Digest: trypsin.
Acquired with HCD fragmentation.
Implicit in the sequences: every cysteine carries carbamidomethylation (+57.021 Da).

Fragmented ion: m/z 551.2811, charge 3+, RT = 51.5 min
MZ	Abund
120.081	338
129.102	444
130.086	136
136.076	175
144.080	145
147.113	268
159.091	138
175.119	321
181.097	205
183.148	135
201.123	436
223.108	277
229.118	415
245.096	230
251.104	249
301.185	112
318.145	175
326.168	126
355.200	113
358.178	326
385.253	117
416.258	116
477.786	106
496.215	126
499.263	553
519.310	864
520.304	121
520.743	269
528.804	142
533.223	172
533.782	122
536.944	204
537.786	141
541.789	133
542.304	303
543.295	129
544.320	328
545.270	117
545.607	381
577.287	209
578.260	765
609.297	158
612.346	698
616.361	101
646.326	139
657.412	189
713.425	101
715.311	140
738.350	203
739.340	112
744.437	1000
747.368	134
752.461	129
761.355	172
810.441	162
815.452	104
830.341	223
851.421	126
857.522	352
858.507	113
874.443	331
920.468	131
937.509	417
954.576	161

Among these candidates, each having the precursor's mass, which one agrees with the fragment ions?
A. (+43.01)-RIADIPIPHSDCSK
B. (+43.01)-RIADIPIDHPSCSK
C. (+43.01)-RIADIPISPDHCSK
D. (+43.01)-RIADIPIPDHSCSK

Selected: B, (+43.01)-RIADIPIDHPSCSK.

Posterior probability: 0.99
Fragment matches: y1-18 129.102 | y1-17 130.086 | y1 147.113 | internal-DIP 326.168 | b6^2+ 355.200 | b4 499.263 | y9^2+ 520.743 | b9^2+ 537.786 | parent-18^3+ 545.270 | parent-17^3+ 545.607 | y10^2+ 577.287 | y5 578.260 | b5 612.346 | y6 715.311 | y7 830.341 | b8-17 920.468 | b8 937.509